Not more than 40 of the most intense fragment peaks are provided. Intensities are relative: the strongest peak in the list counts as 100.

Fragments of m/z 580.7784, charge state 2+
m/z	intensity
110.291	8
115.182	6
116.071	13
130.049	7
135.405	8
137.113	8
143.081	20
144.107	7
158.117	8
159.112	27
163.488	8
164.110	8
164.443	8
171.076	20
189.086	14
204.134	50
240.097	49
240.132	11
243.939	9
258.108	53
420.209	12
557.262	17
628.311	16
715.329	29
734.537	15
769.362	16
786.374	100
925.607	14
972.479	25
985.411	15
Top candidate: STSVASAHTDGK (prob. 0.99)
Modified residues: none
Elemental formula: C46H77N15O20
Monoisotopic mass: 1159.5469 Da
Bonds covered: 7 of 11
Residues whose order the peaks leave open: S1-T2, S3-V4, T9-D10, G11-K12
Fragment ions: y8 = 786.37, b3-18 = 258.11, y2 = 204.13, y7 = 715.33, y10 = 972.48, b2-18 = 171.08, y5 = 557.26, y8-17 = 769.36, y6 = 628.31, b2 = 189.09, y4 = 420.21

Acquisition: The biological source of the sample is Homo sapiens. Peptides were fragmented with HCD.